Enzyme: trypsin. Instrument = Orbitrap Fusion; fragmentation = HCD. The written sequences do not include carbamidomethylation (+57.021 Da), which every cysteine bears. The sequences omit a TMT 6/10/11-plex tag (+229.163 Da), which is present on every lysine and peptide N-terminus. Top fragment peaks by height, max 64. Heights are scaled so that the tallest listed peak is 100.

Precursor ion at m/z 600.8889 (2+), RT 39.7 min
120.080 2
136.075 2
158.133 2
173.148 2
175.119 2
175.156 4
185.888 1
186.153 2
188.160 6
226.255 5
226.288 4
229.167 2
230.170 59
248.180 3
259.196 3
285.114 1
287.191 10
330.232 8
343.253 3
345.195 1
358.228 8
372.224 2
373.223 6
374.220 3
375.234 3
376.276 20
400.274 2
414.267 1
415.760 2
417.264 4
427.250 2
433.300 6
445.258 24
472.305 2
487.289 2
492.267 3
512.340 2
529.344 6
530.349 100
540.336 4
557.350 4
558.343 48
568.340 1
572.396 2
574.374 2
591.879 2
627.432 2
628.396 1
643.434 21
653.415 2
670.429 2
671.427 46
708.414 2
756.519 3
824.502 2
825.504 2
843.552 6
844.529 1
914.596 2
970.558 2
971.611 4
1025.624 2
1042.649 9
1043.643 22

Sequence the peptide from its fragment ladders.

Precursor m/z 600.8889, charge 2+, neutral mass 1199.763 Da.

Stepping through the y ions from the C-terminus, beginning from water plus a proton (19.018):
y1 376.276: +357.258 = K(+229.16)
y2 433.300: +57.024 = G
y3 530.349: +97.049 = P
y4 643.434: +113.085 = L/I
y5 756.519: +113.085 = L/I
y6 843.552: +87.033 = S
y7 914.596: +71.044 = A
How far from the last y ion to MH+? 286.17 = G with the terminal +229.16

b ladder (N-terminus first), start = proton (1.007):
b1 287.191: +286.184 = G with the terminal +229.16
b2 358.228: +71.037 = A
b3 445.258: +87.030 = S
b4 558.343: +113.085 = L/I
b5 671.427: +113.084 = L/I
b7 825.504: +154.077 = a gap that may be G + P (this step gives no order)
Subtract the last b ion from the whole peptide (MH+, less water): 357.26 = K(+229.16)

Calculated mass 1199.764 Da; matched peptide GASLLPGK. The ladders do not distinguish L from I.

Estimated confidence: confident, 99%
Ion assignments:
230.170,whole tag
259.196,a1
287.191,b1
330.232,a2
358.228,b2
376.276,y1
417.264,a3
427.250,b3-18
433.300,y2
445.258,b3
512.340,y3-18
530.349,y3
540.336,b4-18
558.343,b4
591.879,prec-18(2+)
643.434,y4
653.415,b5-18
671.427,b5
756.519,y5
825.504,b7
843.552,y6
914.596,y7